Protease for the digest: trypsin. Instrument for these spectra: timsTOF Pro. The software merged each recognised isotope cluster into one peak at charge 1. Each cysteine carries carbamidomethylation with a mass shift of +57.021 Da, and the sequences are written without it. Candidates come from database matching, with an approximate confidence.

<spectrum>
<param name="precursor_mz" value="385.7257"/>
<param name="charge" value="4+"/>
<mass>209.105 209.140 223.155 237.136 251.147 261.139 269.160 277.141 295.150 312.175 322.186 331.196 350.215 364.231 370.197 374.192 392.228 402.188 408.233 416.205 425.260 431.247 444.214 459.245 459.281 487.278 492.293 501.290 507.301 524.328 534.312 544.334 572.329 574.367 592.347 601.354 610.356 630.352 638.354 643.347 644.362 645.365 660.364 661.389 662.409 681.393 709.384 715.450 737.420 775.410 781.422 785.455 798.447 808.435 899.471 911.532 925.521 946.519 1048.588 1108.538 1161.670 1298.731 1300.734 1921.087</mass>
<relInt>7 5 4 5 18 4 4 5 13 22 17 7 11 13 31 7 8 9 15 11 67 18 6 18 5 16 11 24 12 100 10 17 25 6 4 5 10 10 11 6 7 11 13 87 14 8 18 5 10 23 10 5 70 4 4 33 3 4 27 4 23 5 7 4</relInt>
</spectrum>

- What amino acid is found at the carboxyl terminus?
  R, that is, arginine.

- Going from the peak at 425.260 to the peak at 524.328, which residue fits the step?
  That is a gap of 99.068, so it matches valine (V) (residue mass 99.068).

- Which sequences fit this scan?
  1. GLAHLHIHHVIHR 99%

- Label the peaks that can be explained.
  312.175 -> y2, 425.260 -> y3, 524.328 -> y4, 661.389 -> y5, 331.196 -> y5++, 798.447 -> y6, 911.532 -> y7, 1048.588 -> y8, 1161.670 -> y9, 1298.731 -> y10, 492.293 -> b5, 295.150 -> y2-NH3, 408.233 -> y3-NH3, 507.301 -> y4-NH3, 644.362 -> y5-NH3, 781.422 -> y6-NH3, 431.247 -> b8-H2O++, 209.105 -> AH internal, 209.140 -> HV-CO internal, 223.155 -> HL-CO internal, 237.136 -> HV internal, 251.147 -> HL internal, 322.186 -> LAH internal, 350.215 -> HVI internal, 364.231 -> LHI internal, 374.192 -> HHV internal, 459.245 -> AHLH internal, 487.278 -> IHHV internal, 501.290 -> HLHI internal

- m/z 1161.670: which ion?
  The peak at m/z 1161.670 is y9: the last 9 residues (LHIHHVIHR), charge 1+.

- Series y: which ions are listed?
  y2, y3, y4, y5, y6, y7, y8, y9 and y10.

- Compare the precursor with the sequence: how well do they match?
  That is an error of +2.7 ppm, since the calculated m/z is 385.7246.